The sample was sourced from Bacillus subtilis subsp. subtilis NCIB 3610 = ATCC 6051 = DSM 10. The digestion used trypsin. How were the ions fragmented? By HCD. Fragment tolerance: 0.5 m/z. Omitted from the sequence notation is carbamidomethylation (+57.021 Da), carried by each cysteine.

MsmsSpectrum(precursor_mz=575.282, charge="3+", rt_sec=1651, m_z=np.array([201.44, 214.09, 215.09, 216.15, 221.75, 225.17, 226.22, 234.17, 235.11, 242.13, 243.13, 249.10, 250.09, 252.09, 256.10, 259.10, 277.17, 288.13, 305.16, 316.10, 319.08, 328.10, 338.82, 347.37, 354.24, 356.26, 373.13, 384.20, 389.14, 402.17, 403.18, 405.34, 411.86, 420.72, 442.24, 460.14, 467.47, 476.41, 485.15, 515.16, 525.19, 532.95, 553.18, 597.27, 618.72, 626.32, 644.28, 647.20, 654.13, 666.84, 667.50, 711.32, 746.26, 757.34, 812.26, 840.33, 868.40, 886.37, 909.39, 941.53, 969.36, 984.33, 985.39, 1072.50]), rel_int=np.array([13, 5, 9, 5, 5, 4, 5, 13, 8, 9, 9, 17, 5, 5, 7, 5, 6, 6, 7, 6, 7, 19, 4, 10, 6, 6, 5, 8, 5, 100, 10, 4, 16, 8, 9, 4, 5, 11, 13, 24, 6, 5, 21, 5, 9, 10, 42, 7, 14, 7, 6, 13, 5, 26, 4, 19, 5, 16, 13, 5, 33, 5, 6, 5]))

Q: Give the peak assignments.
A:
- y3, 373.13
- y4, 460.14
- y6, 644.28
- y11 2+, 618.72
- y12 2+, 666.84
- b2, 277.17
- b5, 626.32
- b10 2+, 597.27
- y3-NH3, 356.26
- y4-H2O, 442.24
- a2, 249.10

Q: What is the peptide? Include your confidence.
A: YIDPHNPDQLASPEK
Confidence in the match: almost certain

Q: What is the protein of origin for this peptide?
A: Leucine--tRNA ligase (leuS, P36430), residues 503 to 517.